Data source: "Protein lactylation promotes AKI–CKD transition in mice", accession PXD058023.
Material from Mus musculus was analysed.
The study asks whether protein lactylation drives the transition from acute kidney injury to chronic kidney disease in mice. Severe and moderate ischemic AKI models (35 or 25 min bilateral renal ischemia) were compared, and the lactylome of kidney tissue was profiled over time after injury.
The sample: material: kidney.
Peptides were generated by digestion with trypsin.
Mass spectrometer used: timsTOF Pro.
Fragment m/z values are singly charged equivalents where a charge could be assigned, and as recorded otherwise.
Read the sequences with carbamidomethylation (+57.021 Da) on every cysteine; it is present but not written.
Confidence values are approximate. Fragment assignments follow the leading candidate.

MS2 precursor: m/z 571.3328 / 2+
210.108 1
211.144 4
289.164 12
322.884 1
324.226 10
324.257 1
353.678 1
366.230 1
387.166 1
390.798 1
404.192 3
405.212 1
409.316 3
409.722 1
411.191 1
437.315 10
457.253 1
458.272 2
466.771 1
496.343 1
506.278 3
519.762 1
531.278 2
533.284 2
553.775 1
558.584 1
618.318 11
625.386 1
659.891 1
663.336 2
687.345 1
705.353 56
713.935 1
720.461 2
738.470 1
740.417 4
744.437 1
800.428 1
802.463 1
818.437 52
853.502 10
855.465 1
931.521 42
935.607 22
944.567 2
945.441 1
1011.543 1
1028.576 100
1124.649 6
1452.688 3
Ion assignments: 289.164 = y2 +NR, 404.192 = y3 +D, 618.318 = y4 +K(+86.04), 705.353 = y5 +S, 818.437 = y6 +L, 409.722 = y6++, 931.521 = y7 +L, 1028.576 = y8 +P, 211.144 = b2 +LP, 324.226 = b3 +L, 437.315 = b4 +L, 738.470 = b6 +SK(+86.04), 853.502 = b7 +D, 387.166 = y3-NH3, 687.345 = y5-H2O, 800.428 = y6-H2O, 457.253 = y7-H2O++, 1011.543 = y8-NH3, 506.278 = y8-NH3++, 720.461 = b6-H2O, 409.316 = a4, 740.417 = internal PLLSK(+86.04)D
Interpretation: LPLLSK(+86.04)DNR (high)
Modifications: hydroxyisobutyrylation on K6; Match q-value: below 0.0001; Protein match: Creatine kinase U-type, mitochondrial (Ckmt1, P30275); Taxon: Mus musculus; Stretches of unproven order: N8-R9